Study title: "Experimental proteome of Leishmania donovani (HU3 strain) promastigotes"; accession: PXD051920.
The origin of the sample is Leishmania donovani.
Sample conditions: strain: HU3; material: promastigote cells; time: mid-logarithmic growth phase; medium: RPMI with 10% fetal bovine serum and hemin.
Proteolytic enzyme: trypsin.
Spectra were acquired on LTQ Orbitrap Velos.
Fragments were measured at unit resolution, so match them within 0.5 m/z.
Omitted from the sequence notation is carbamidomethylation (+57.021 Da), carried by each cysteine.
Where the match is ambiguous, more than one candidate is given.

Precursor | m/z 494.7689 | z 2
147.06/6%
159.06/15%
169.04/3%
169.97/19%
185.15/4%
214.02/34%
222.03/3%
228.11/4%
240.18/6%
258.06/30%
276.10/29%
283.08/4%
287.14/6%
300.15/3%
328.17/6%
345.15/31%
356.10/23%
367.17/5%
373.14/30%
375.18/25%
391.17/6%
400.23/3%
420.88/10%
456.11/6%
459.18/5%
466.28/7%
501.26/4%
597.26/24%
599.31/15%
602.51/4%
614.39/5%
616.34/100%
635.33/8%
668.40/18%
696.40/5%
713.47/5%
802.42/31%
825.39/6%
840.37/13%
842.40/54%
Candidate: WWQLVEK
Probability: 99%
Molecular formula: C49H69N11O11 | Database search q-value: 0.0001 | Precursor neutral mass: 987.523 Da | Residues the ladder does not order: none
Assignments:
ion	m/z
y(1)	147.06
y(2)	276.10
a(2)	345.15
b(2)-NH3	356.10
b(2)	373.14
y(3)	375.18
b(3)	501.26
b(4)-NH3	597.26
y(5)-NH3	599.31
b(4)	614.39
y(5)	616.34
b(5)-NH3	696.40
b(5)	713.47
y(6)	802.42
b(6)-NH3	825.39
b(6)	842.40